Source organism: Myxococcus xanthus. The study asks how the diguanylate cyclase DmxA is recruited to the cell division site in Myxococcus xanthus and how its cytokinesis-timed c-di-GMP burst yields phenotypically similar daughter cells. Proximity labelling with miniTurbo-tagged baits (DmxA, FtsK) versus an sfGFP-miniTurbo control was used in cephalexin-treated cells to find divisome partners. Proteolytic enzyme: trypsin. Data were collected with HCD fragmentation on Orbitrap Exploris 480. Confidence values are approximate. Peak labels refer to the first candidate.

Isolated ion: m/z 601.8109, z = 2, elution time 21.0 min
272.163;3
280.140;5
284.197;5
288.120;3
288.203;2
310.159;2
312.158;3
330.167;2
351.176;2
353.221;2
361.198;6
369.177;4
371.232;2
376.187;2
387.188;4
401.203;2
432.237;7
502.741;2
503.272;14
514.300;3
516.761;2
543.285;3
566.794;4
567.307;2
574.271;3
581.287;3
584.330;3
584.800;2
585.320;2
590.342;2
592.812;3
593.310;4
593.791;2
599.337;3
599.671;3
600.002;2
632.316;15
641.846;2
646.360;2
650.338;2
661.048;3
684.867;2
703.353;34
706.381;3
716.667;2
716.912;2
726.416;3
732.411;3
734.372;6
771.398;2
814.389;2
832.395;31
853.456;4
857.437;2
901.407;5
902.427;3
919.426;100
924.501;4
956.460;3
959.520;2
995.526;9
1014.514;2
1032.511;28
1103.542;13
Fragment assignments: 361.198 y2 +WR, 432.237 y3 +A, 503.272 y4 +A, 632.316 y5 +E, 703.353 y6 +A, 832.395 y7 +E, 919.426 y8 +S, 1032.511 y9 +I, 516.761 y9++, 1103.542 y10 +A, 284.197 b3 +VAI, 371.232 b4 +S, 814.389 y7-H2O, 353.221 b4-H2O, 592.812 prec-H2O++, 272.163 AIS internal, 288.120 SEA internal, 312.158 ISE-H2O internal, 330.167 ISE internal, 401.203 AISE internal, 593.310 prec-H2O++ iso1
First choice: VAISEAEAAWR 99%
Elemental formula: C53H83N15O17; Monoisotopic mass: 1201.6091 Da; Mass error: -1.6 ppm; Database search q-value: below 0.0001; Measured neutral mass: 1201.607 Da; Order not fixed by the main ion series: W10-R11